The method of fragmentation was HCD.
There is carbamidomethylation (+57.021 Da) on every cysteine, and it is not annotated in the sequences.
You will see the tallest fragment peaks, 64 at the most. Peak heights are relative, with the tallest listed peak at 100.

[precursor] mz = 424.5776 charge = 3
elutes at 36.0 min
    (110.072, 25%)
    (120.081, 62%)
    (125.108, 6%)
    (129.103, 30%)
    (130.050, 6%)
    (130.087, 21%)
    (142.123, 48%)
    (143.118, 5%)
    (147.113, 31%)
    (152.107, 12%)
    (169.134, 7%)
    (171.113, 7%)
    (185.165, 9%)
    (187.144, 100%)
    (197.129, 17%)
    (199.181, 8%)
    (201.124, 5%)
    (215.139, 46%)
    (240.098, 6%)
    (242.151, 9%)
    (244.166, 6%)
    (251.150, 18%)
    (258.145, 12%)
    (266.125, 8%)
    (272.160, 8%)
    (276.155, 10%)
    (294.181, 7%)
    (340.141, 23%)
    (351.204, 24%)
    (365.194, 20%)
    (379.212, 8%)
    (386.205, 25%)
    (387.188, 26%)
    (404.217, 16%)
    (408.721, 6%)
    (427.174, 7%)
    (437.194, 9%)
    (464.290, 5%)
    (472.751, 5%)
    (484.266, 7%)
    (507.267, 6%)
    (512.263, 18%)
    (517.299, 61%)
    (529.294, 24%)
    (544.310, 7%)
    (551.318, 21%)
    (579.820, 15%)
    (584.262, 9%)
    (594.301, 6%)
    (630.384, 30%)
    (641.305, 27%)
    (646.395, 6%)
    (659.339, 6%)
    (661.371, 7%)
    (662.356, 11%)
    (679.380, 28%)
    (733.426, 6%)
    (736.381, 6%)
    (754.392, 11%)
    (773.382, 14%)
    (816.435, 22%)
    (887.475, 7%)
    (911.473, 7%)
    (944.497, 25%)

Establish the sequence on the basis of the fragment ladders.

Charge 3+ and m/z 424.5776 put the neutral mass of the precursor at 1270.711 Da.

Start at 19.018 (water plus a proton) and follow the y series from the C-terminus:
y1 147.113: +128.095 = K
y2 294.181: +147.068 = F
y3 351.204: +57.023 = G
y4 464.290: +113.086 = L/I
y5 551.318: +87.028 = S
y6 679.380: +128.062 = Q
y7 816.435: +137.055 = H
y8 887.475: +71.040 = A
y9 944.497: +57.022 = G
Spacing between the final y ion and MH+: 327.22 = residues left unassigned

Reading, N- to C-terminus: (327.22 Da)GAHQSLGFK (unresolved stretches are given as masses). Leu and Ile weigh the same, so both are written L.

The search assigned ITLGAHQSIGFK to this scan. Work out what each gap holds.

The gap of 327.22 is ITL, calculated 327.216.
Total: 1270.703 Da calculated, 1270.711 Da from the precursor.

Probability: 99%
Fragment matches:
110.07,imm. H
120.08,imm. F
129.10,y1-H2O
130.09,y1-NH3
143.12,int LG-CO
147.11,y1
171.11,int LG
187.14,a2
197.13,b2-H2O
201.12,int SI
215.14,b2
242.15,int LGA
258.15,int SIG
266.13,int HQ
272.16,int TLG
294.18,y2
351.20,y3
379.21,int LGAH
386.21,int QSIG
408.72,y7++
464.29,y4
472.75,y9++
529.29,y10++
551.32,y5
579.82,y11++
661.37,y6-H2O
662.36,y6-NH3
679.38,y6
816.44,y7
887.48,y8
944.50,y9